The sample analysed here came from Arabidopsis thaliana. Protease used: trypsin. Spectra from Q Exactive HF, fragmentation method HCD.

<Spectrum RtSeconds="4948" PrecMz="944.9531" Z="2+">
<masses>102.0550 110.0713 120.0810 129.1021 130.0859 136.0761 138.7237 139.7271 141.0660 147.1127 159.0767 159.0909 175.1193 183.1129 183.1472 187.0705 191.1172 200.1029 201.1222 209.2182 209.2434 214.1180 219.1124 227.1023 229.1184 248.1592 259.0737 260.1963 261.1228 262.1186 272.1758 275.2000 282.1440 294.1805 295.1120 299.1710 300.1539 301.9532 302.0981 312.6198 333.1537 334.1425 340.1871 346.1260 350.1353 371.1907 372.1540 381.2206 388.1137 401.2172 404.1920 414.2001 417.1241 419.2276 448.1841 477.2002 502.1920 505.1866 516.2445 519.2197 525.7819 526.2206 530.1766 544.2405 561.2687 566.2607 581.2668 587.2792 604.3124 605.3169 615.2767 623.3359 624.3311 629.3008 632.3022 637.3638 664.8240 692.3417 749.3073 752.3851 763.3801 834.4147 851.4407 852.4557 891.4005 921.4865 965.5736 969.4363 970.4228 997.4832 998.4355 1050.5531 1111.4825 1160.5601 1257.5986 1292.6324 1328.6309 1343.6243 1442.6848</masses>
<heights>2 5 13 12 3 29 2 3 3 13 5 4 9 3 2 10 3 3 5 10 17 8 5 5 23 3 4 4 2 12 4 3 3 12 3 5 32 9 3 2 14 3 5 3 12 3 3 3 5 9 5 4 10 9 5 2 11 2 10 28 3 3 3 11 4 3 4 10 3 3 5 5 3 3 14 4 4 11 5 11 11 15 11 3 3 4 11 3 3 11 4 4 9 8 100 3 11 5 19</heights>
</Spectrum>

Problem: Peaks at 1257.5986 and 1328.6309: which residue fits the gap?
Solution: Observed difference: 71.0323. Matching residue: alanine (A). Residue mass: 71.0371.

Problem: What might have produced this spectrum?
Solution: IDAFNAPYYAASSEELK
Assignment confidence: near certain
Runners-up: n/a

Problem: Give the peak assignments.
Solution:
| m/z | ion |
|---|---|
| 147.1127 | y1 |
| 260.1963 | y2 |
| 605.3169 | y5 |
| 692.3417 | y6 |
| 763.3801 | y7 |
| 834.4147 | y8 |
| 997.4832 | y9 |
| 1160.5601 | y10 |
| 1257.5986 | y11 |
| 629.3008 | y11²⁺ |
| 1328.6309 | y12 |
| 664.8240 | y12²⁺ |
| 1442.6848 | y13 |
| 229.1184 | b2 |
| 300.1539 | b3 |
| 561.2687 | b5 |
| 632.3022 | b6 |
| 129.1021 | y1-H2O |
| 130.0859 | y1-NH3 |
| 282.1440 | b3-H2O |
| 544.2405 | b5-NH3 |
| 615.2767 | b6-NH3 |
| 201.1222 | a2 |
| 604.3124 | a6 |
| 141.0660 | internal-AS-H2O |
| 159.0767 | internal-AS |
| 187.0705 | internal-DA |
| 191.1172 | internal-AF-CO |
| 219.1124 | internal-AF |
| 261.1228 | internal-PY |
| 262.1186 | internal-FN |
| 333.1537 | internal-AFN |
| 346.1260 | internal-SEE |
| 404.1920 | internal-AFNA |
| 448.1841 | internal-DAFN |
| 566.2607 | internal-PYYAA |
| 102.0550 | imm(E) |
| 120.0810 | imm(F) |
| 136.0761 | imm(Y) |

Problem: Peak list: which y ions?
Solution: y1, y2, y5, y6, y7, y8, y9, y10, y11, y12 and y13.